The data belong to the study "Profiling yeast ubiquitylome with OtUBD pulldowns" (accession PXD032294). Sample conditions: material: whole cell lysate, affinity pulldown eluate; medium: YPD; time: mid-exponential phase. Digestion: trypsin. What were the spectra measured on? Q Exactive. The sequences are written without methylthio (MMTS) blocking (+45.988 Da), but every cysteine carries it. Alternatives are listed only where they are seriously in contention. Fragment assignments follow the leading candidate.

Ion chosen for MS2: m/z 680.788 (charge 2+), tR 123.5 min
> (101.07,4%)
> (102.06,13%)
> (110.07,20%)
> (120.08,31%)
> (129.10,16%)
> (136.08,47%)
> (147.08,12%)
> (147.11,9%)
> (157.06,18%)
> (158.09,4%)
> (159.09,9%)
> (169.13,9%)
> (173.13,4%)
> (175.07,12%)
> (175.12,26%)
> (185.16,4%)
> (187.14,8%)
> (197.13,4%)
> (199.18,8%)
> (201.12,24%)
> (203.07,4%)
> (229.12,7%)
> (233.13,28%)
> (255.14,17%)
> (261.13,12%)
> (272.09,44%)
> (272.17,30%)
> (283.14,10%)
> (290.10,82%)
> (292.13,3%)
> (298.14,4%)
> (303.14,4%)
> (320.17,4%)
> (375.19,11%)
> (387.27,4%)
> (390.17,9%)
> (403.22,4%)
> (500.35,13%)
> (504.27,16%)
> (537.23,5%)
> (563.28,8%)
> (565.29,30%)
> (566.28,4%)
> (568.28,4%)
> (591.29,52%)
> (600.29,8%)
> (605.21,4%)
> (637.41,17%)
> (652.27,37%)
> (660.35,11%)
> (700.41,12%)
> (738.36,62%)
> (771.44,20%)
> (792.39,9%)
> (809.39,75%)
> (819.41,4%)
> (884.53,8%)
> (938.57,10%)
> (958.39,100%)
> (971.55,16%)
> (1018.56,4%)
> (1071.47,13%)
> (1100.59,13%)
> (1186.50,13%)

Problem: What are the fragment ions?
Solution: 120.08 = imm F; 147.08 = a2; 157.06 = b2-H2O; 158.09 = y1-NH3; 175.07 = b2; 175.12 = y1; 201.12 = int DL-CO; 203.07 = int SD; 229.12 = int DL; 255.14 = y2-NH3; 272.09 = b3-H2O; 272.17 = y2; 290.10 = b3; 403.22 = y3; 591.29 = y5; 738.36 = y6; 809.39 = y7; 958.39 = y8; 1071.47 = y9; 1186.50 = y10

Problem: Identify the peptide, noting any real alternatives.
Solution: SSDLCAFSTMPR (confidence 0.99)

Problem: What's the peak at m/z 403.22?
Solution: The peak at m/z 403.22 belongs to y3, i.e. the last 3 residues (MPR), charge 1+.

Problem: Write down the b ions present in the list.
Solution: b2 and b3.

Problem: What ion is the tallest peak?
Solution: The signal at m/z 958.39 is annotated y8: the last 8 residues (CAFSTMPR), charge 1+.

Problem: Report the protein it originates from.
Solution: Protein transport protein SEC24 (SEC24, P40482), residues 579 to 590 (shared; other genes: 1).